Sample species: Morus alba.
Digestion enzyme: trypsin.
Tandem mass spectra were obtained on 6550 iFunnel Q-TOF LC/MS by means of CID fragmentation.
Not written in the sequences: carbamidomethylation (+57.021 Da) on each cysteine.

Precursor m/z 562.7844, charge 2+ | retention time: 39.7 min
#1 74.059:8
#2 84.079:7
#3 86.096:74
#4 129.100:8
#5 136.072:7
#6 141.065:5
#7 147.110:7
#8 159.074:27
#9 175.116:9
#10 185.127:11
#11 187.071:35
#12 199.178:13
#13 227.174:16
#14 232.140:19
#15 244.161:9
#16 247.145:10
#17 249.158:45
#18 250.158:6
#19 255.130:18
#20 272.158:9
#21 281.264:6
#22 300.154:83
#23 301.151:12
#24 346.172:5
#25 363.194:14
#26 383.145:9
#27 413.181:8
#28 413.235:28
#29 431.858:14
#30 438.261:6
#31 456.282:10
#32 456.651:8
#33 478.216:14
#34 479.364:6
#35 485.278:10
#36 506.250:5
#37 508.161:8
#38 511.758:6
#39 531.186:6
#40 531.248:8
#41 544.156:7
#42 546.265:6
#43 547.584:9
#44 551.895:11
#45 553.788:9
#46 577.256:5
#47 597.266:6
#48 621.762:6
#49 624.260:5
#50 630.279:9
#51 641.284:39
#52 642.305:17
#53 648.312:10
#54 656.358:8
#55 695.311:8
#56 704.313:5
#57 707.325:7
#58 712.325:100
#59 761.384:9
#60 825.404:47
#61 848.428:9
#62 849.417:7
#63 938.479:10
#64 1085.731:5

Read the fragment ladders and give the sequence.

The neutral mass of the precursor (m/z 562.7844, 2+) is 1123.554 Da.

With water plus a proton (19.018) as the starting point, the y ladder from the C-terminus reads:
y1 175.116: +156.098 = R
y3 363.194: +188.078 = perhaps G + M, or S + T (order unknown)
y4 478.216: +115.022 = D
y5 641.284: +163.068 = Y
y6 712.325: +71.041 = A
y7 825.404: +113.079 = L/I
y8 938.479: +113.075 = L/I
Beyond the last y ion, up to the whole peptide (MH+): 186.08 = perhaps W, or A + D, or E + G, or S + V (order unknown)

b ladder, read from the N-terminal end, beginning with a proton (1.007):
b 187.071: +186.064 = perhaps W, or A + D, or E + G (order unknown)
b 300.154: +113.083 = L/I
b 413.235: +113.081 = L/I

From these steps alone: [186.064]LLAYD[188.078]R. I and L are not distinguished.

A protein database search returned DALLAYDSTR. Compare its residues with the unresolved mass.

186.064 Da is DA, whose residues add up to 186.064.
188.078 Da is ST, whose residues add up to 188.080.
Calculated mass 1123.551 Da; observed 1123.554 Da.

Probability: 99%
Ion assignments: y1 at 175.12, y3 at 363.19, y4 at 478.22, y5 at 641.28, y6 at 712.33, y7 at 825.40, y8 at 938.48, b2 at 187.07, b3 at 300.15, b4 at 413.24, y3-NH3 at 346.17, y5-NH3 at 624.26, y6-NH3 at 695.31, a2 at 159.07, a3 at 272.16, p-H2O++ at 553.79, internal AL at 185.13, internal LL-CO at 199.18, internal LL at 227.17, immonium T at 74.06, immonium L/I at 86.10, immonium Y at 136.07